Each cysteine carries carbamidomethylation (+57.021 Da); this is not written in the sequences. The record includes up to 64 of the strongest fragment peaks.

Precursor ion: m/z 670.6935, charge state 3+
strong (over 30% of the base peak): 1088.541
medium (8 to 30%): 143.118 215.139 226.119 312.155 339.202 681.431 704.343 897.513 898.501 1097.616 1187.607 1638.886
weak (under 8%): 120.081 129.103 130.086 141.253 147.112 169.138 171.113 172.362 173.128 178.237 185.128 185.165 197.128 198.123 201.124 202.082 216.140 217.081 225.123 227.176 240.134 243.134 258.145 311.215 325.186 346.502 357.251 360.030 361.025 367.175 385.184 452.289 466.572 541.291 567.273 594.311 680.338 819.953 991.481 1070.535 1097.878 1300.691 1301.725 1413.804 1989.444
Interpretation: GISNPQIIVPSTVHSAFDK, probability 0.99
Molecular formula: C90H144N24O28
Explained intensity: 61%
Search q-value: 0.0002
From protein: sphinganine-1-phosphate aldolase (LOC113500470, A0A7E5W8S1)
Neutral mass: 2009.059 Da
Order not shown by the fragments: G1-I2, P5-I7, S11-V13, S15-D18
Assignments: y(1) +K at 147.112, y(5) at 567.273, y(6) +H at 704.343, y(9) +STV at 991.481, y(10) +P at 1088.541, y(11) +V at 1187.607, y(11)++ at 594.311, y(12) +I at 1300.691, y(15) +PQI at 1638.886, y(15)++ at 819.953, b(2) +GI at 171.113, b(3) +S at 258.145, y(1)-H2O at 129.103, y(1)-NH3 at 130.086, y(10)-H2O at 1070.535, b(3)-H2O at 240.134, a(2) at 143.118, int. IS-CO at 173.128, int. VP at 197.128, int. PQ-CO at 198.123, int. IS at 201.124, int. SN at 202.082, int. PQ at 226.119, int. II at 227.176, int. PQI at 339.202, int. PQII at 452.289, Imm-F at 120.081

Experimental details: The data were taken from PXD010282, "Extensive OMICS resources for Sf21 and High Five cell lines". Organisms in this study: Spodoptera frugiperda and Trichoplusia ni. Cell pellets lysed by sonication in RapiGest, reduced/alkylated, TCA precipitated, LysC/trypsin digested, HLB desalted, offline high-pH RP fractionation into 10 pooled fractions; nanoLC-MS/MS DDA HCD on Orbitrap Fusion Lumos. Recorded for this sample: strain: High Five; material: cells; extract: tryptic peptides, high pH reversed-phase prefractionated; method: MaxQuant Andromeda peak list, HCD FTMS. Digestion of the proteins employed trypsin. The software merged each recognised isotope cluster into one peak at charge 1.